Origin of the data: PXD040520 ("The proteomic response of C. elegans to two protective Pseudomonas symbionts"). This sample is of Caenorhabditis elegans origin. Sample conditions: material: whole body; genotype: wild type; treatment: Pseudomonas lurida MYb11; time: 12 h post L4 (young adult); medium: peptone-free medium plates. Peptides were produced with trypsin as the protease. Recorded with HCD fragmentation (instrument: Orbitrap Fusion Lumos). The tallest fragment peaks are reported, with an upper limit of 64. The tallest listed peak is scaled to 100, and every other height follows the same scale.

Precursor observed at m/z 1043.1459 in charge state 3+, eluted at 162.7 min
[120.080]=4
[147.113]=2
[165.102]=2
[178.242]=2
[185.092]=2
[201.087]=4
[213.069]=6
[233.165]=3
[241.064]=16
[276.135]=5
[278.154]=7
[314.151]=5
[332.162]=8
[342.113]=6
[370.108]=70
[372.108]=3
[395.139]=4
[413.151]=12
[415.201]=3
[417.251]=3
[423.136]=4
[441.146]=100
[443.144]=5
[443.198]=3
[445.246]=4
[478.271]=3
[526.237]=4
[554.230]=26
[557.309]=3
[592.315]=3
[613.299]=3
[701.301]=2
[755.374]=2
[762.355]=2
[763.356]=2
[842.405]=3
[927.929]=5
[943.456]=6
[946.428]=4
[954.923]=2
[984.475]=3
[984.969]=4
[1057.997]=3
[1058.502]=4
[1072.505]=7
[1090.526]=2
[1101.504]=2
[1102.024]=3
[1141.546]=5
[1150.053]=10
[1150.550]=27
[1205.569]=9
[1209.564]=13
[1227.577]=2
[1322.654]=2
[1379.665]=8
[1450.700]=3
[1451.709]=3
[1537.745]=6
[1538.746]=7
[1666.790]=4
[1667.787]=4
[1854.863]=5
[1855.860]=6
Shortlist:
- C(+39.99)PEALFQPSFLGMESAGIHETSYNSIMK - 75%
- none of these - 25%
Neutral mass: 3126.416 Da
Assignments:
120.080 imm F
147.113 y1
185.092 internal-PS
201.087 internal-EA
213.069 a2
241.064 b2
276.135 internal-FQ
278.154 y2
314.151 internal-PSF-H2O
332.162 internal-PSF
342.113 a3
370.108 b3
413.151 a4
423.136 b4-H2O
441.146 b4
445.246 internal-PSFL
478.271 y4
526.237 a5
554.230 b5
592.315 y5
701.301 b6
755.374 y6
842.405 y7
927.929 y17^2+
943.456 y8
984.475 y18^2+
984.969 y18^2+ isotope
1057.997 y19^2+
1058.502 y19^2+ isotope
1072.505 y9
1101.504 y20^2+
1141.546 y21-NH3^2+
1150.053 y21^2+
1205.569 y22-NH3^2+
1209.564 y10
1322.654 y11
1379.665 y12
1450.700 y13
1451.709 y13 isotope
1537.745 y14
1538.746 y14 isotope
1666.790 y15
1667.787 y15 isotope
1854.863 y17
1855.860 y17 isotope